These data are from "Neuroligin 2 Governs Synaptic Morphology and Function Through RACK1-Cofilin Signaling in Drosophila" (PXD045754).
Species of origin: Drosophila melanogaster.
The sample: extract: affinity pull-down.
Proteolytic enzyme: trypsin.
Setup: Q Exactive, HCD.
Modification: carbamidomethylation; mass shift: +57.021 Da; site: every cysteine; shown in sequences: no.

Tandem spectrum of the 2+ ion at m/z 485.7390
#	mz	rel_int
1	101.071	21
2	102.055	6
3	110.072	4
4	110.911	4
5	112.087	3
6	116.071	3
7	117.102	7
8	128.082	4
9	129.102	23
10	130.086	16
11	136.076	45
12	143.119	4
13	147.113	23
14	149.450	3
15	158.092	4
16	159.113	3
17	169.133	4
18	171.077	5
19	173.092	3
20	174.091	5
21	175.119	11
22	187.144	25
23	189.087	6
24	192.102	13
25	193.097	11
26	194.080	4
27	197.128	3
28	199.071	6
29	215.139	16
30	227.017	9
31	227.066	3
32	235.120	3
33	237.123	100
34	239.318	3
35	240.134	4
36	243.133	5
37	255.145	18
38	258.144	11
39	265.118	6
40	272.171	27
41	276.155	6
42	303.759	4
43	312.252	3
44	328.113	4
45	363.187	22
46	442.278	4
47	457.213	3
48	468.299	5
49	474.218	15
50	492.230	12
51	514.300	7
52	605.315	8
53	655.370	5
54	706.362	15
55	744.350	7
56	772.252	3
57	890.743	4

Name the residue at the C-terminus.
K (lysine).

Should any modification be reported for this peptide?
None to report.

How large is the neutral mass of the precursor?
Applying (m/z − 1.00728) × 2 yields 969.463 Da.

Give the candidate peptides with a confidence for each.
TYTIESEK
Assignment confidence: high, 99%
Other possibilities: nothing close

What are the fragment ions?
mz,ion
237.123,a2
136.076,immonium Y
187.144,TI-CO internal
147.113,y1
129.102,y1-H2O
363.187,y3
215.139,TI internal
130.086,y1-NH3
706.362,y6
474.218,y4-H2O
492.230,y4
258.144,y2-H2O
605.315,y5
276.155,y2
102.055,immonium E
265.118,b2
243.133,IE internal
197.128,TI-H2O internal

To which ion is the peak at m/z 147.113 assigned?
The ion y1 gives the peak at m/z 147.113; it corresponds to the last residue (K), charge 1+.

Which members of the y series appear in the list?
y1, y2, y3, y4, y5 and y6.